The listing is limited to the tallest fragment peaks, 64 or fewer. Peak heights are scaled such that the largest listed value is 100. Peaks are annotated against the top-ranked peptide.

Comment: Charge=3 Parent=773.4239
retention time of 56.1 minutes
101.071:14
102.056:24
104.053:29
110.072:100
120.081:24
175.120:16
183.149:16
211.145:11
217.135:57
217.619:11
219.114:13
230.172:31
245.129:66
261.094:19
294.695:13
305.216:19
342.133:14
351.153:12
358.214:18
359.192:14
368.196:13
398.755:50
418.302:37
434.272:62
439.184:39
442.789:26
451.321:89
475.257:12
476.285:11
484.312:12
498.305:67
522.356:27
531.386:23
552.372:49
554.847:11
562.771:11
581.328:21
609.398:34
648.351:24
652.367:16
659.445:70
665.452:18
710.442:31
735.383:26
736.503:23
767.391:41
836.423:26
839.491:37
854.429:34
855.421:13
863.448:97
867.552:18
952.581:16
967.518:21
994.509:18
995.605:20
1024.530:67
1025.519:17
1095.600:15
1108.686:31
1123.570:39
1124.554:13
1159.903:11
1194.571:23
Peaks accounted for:
| m/z | ion |
|---|---|
| 451.32 | y1 +K(+304.21) |
| 552.37 | y2 +T |
| 665.45 | y3 +L |
| 736.50 | y4 +A |
| 418.30 | b1 +(+304.21)-L |
| 648.35 | b3 +DD |
| 735.38 | b4 +S |
| 863.45 | b5 +Q |
| 1194.57 | b8 +MEA |
| 101.07 | imm Q |
| 102.06 | imm E |
| 104.05 | imm M |
| 120.08 | imm F |
| 305.22 | intact tag |
Potential peptides:
  (+304.21)-LDDSQMEALQFALTK(+304.21)	very high
PTMs: a TMTpro tag on the N-terminus and a TMTpro tag on K15
Chemical formula: C90[13C]14H170N20[15N]4O32S
Bond coverage: 9 of 14
Source protein: NFX1-type zinc finger-containing protein 1 (Znfx1, Q8R151)
Position in protein: 591-605
Neutral mass: 2317.250 Da
Stretches of unproven order: M6-A8, L9-F11
Another precursor seems to contribute: (+304.21)-EFADSLGVPFLETSAK(+304.21) (3+), giving b2 581.33, b3 652.37, y4 710.44, b4 767.39, b5 854.43, b6 967.52, b7 1024.53

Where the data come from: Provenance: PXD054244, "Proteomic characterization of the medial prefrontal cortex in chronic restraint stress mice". Material from Mus musculus was analysed. Experimental condition: material: medial prefrontal cortex. The proteins underwent trypsin digestion. The experiment used Orbitrap Fusion Lumos as its mass spectrometer.